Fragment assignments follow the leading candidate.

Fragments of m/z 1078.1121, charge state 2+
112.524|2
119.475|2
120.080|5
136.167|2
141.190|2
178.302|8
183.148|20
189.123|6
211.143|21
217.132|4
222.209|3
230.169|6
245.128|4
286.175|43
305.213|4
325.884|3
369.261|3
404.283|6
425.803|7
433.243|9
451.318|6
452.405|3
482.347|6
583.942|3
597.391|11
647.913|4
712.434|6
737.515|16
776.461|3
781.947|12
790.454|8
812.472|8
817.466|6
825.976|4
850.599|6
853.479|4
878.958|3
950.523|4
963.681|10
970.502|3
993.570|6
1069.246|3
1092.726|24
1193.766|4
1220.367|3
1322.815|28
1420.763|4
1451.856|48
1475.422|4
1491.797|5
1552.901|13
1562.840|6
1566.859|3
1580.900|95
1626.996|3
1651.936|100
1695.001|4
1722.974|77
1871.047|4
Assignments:
m/z 120.080: imm F
m/z 183.148: internal PL-CO
m/z 189.123: y2
m/z 211.143: internal PL
m/z 217.132: internal FP-CO
m/z 245.128: internal FP
m/z 286.175: y3
m/z 305.213: cleaved tag
m/z 433.243: y4
m/z 737.515: b1
m/z 781.947: b8-H2O 2+
m/z 817.466: b9-H2O 2+
m/z 850.599: b2
m/z 853.479: b10-NH3 2+
m/z 963.681: b3
m/z 1092.726: b4
m/z 1193.766: b5
m/z 1322.815: b6
m/z 1451.856: b7
m/z 1552.901: a8
m/z 1580.900: b8
m/z 1651.936: b9
m/z 1722.974: b10
Suggested sequence: [+304.2071]-K[+304.2071]LLETEEEAAFPLG
Confidence: very high
Monoisotopic mass: 2154.2069 Da; Error: +1.3 ppm; Protein match: Amine oxidase [copper-containing] 3 (Aoc3, O70423); Position in protein: 567-580; Taxon: Mus musculus; Observed mass: 2154.210 Da; Termini: one end was not made by the enzyme

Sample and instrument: Sample source (organism): Mus musculus. Tissue pulverised in liquid nitrogen; whole-tissue lysate in Laemmli buffer or low-soluble fraction after SDS/water washes; S-Trap trypsin digestion, TMT16plex labelling, high-pH RP fractionation; nano-LC C18 on Orbitrap Fusion Lumos, positive DDA. The sample: strain: C57BL/6J; genotype: wild type; mixed in run: ages 6, 15, 24 and 30 months. The sample was digested using trypsin. Data were collected on Orbitrap Fusion Lumos.